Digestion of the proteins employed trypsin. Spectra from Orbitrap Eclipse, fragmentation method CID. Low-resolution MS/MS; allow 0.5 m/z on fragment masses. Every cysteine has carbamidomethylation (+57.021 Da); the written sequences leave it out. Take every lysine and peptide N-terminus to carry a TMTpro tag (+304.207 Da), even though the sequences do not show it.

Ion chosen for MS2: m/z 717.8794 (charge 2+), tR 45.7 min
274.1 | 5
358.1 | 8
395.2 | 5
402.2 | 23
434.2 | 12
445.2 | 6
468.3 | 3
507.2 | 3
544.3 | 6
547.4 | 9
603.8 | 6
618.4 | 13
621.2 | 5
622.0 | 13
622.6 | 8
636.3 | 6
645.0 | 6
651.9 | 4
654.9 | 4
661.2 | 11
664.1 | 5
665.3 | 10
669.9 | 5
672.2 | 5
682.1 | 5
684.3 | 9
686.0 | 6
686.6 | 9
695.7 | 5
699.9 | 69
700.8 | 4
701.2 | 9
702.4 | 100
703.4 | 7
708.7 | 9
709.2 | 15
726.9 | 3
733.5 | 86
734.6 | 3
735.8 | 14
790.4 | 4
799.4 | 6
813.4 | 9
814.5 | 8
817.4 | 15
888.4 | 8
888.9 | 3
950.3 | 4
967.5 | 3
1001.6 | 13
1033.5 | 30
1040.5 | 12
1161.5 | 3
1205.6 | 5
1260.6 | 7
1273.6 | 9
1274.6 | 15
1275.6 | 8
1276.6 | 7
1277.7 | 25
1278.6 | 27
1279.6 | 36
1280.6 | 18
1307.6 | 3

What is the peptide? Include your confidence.
* ELADGGADQVR (confidence 99%)

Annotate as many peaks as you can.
{"y2": 274.1, "y3": 402.2, "b1": 434.2, "b2": 547.4, "b3": 618.4, "y7-H2O": 684.3, "y7": 702.4, "y7 iso1": 703.4, "precursor-H2O^2": 709.2, "b4": 733.5, "b4 iso1": 734.6, "b5": 790.4, "y8-H2O": 799.4, "y8": 817.4, "y9": 888.4, "y10": 1001.6, "b8": 1033.5, "b9": 1161.5, "b10": 1260.6}

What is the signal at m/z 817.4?
The peak at m/z 817.4 comes from y8, that is, the last 8 residues (DGGADQVR), charge 1+.

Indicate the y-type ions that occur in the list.
y2, y3, y7, y8, y9 and y10.

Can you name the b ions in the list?
b1, b2, b3, b4, b5, b8, b9 and b10.

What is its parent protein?
Uncharacterized protein (KY5_2156c, A0A291Q6V9), residues 41 to 51.